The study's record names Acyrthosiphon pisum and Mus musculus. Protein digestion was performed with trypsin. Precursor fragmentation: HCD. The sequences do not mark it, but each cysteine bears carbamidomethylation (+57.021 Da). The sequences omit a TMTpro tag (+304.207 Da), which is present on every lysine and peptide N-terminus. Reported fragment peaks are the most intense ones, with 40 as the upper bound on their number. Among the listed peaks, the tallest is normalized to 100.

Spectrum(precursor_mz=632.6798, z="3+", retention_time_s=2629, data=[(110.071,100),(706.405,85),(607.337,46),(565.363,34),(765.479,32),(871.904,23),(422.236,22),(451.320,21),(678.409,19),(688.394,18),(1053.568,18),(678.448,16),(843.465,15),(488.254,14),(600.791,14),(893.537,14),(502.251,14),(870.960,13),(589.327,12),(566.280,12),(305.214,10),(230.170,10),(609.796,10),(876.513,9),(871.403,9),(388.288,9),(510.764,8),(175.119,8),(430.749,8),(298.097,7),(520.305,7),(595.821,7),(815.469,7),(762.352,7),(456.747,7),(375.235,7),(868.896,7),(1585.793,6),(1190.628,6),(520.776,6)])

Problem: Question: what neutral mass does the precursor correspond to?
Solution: A neutral mass of 1895.018 Da follows from (m/z − 1.00728) × 3.

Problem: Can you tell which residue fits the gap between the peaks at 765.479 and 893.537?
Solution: Observed 128.058, residue mass 128.059, matched to glutamine (Q).

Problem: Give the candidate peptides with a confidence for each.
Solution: GASSVHCQSLNK
Confidence: almost certain, 99%
Competing matches: none

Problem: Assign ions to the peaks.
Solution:
mz,ion
451.320,y(1)
565.363,y(2)
678.448,y(3)
765.479,y(4)
893.537,y(5)
1053.568,y(6)
1190.628,y(7)
595.821,y(7)^2+
520.305,b(3)
607.337,b(4)
706.405,b(5)
843.465,b(6)
422.236,b(6)^2+
502.251,b(7)^2+
566.280,b(8)^2+
609.796,b(9)^2+
876.513,y(5)-17
589.327,b(4)-18
688.394,b(5)-18
600.791,b(9)-18^2+
678.409,a(5)
815.469,a(6)
298.097,internal HC
110.071,imm(H)
305.214,whole tag